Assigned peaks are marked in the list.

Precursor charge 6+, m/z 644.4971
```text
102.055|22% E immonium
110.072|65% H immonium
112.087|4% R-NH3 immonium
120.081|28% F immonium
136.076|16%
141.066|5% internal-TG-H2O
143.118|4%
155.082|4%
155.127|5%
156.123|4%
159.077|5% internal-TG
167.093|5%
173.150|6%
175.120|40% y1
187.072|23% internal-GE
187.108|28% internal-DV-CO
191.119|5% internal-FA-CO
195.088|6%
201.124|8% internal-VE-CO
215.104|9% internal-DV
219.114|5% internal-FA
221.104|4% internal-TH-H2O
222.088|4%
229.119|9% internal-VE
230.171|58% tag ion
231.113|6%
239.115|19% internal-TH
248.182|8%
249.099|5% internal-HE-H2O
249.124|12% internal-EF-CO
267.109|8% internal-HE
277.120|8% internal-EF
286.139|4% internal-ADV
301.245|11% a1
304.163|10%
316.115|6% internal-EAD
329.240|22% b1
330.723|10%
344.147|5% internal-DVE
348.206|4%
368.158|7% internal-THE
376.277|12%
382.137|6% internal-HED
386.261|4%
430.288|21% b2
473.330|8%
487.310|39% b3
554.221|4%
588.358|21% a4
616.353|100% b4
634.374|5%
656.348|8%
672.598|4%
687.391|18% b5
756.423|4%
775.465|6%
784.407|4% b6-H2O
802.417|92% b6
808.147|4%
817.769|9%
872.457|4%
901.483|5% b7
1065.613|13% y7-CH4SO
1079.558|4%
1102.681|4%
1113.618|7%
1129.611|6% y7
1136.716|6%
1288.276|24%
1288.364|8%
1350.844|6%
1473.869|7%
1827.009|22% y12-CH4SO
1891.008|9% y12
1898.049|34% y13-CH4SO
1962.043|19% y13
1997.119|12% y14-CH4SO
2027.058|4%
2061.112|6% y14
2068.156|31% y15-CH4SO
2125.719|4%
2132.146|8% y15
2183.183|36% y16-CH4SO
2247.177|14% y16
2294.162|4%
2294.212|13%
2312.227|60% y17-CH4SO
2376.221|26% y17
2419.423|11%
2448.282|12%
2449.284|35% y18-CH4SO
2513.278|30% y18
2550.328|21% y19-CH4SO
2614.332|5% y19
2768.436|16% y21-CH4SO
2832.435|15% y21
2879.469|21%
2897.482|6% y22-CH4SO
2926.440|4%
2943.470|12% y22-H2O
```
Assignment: (tmt)-VTGEADVEFATHEDAVAAMSK(tmt)DK(tmt)ANM(ox)QHR
ID confidence: 75%
Alternatives: (tmt)-VTGEADVEFATHEDAVAAM(ox)SK(tmt)DK(tmt)ANMQHR (confidence 25%)
Same sequence; the site is what is uncertain.
Protein match: Heterogeneous nuclear ribonucleoprotein H (HNRNPH1, P31943) | Organism: Homo sapiens | Precursor neutral mass: 3860.939 Da

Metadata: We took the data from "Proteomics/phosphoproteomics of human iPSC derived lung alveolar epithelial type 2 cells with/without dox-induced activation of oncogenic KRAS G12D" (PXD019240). Material from Homo sapiens was analysed. Experimental condition: strain: iPSC line with NKX2-1 GFP and SFTPC tdTomato reporters; material: iPSC-derived alveolar epithelial type 2 cells; genotype: doxycycline-inducible KRAS G12D in AAVS1; extract: whole proteome; tmt mix: doxycycline vs vehicle. The proteins underwent trypsin digestion. The data come from Q Exactive HF-X. Processing: isotope clusters collapsed and converted to charge 1; other peaks left as measured.